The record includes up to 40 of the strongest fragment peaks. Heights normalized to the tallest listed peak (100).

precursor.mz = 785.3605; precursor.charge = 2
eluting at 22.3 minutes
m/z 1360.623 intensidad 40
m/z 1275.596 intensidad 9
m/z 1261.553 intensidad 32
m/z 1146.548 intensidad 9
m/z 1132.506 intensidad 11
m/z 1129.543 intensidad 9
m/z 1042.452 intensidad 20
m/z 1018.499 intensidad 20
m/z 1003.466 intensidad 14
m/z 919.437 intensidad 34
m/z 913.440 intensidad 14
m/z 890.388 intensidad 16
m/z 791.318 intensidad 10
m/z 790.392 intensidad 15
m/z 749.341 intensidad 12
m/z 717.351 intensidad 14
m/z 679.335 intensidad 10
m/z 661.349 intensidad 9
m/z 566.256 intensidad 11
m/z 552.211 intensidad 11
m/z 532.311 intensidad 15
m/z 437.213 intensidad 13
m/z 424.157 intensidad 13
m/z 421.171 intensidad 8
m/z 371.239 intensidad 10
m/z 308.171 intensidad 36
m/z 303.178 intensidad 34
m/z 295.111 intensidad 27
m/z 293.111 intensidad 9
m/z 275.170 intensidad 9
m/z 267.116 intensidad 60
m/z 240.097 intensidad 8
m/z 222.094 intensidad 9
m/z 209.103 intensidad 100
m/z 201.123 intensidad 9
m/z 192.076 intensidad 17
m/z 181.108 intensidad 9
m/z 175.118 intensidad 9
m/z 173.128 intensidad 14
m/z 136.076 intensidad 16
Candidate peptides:
* MYEQVEEEGTVQK: 99%
Modified residues: none
Formula: C66H104N16O26S
Theoretical neutral mass: 1568.7028 Da
Error: +2.3 ppm
Explained intensity: 35%
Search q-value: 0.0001
Source protein: Glutathione synthetase (PSYICH_LOCUS11748, A0A9P0D8A1)
Fragment matches:
m/z 1360.623 intensidad 40 [unknown]
m/z 1275.596 intensidad 9 [y11]
m/z 1261.553 intensidad 32 [unknown]
m/z 1146.548 intensidad 9 [y10]
m/z 1132.506 intensidad 11 [unknown]
m/z 1129.543 intensidad 9 [y10-NH3]
m/z 1042.452 intensidad 20 [unknown]
m/z 1018.499 intensidad 20 [y9]
m/z 1003.466 intensidad 14 [unknown]
m/z 919.437 intensidad 34 [y8]
m/z 913.440 intensidad 14 [unknown]
m/z 890.388 intensidad 16 [unknown]
m/z 791.318 intensidad 10 [unknown]
m/z 790.392 intensidad 15 [y7]
m/z 749.341 intensidad 12 [unknown]
m/z 717.351 intensidad 14 [unknown]
m/z 679.335 intensidad 10 [unknown]
m/z 661.349 intensidad 9 [y6]
m/z 566.256 intensidad 11 [unknown]
m/z 552.211 intensidad 11 [b4]
m/z 532.311 intensidad 15 [y5]
m/z 437.213 intensidad 13 [unknown]
m/z 424.157 intensidad 13 [b3]
m/z 421.171 intensidad 8 [internal-YEQ]
m/z 371.239 intensidad 10 [unknown]
m/z 308.171 intensidad 36 [unknown]
m/z 303.178 intensidad 34 [unknown]
m/z 295.111 intensidad 27 [b2]
m/z 293.111 intensidad 9 [unknown]
m/z 275.170 intensidad 9 [y2]
m/z 267.116 intensidad 60 [a2]
m/z 240.097 intensidad 8 [unknown]
m/z 222.094 intensidad 9 [unknown]
m/z 209.103 intensidad 100 [unknown]
m/z 201.123 intensidad 9 [unknown]
m/z 192.076 intensidad 17 [unknown]
m/z 181.108 intensidad 9 [unknown]
m/z 175.118 intensidad 9 [unknown]
m/z 173.128 intensidad 14 [unknown]
m/z 136.076 intensidad 16 [immonium Y]
Probable co-eluting peptide: AHVEELVEDEDQR, 2+, precursor 784.86. Ions: 175.118 (y1); 209.103 (b2); 303.178 (y2); 308.171 (b3); 437.213 (b4); 566.256 (b5); 679.335 (b6); 791.318 (y6); 890.388 (y7); 1003.466 (y8); 1132.506 (y9); 1261.553 (y10); 1360.623 (y11)

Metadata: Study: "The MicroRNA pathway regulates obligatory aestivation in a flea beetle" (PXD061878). The specimen is from Psylliodes chrysocephalus. Sample details: material: whole body, adult females (pool of 4). Protein cleavage by trypsin. Acquisition: HCD on Q Exactive.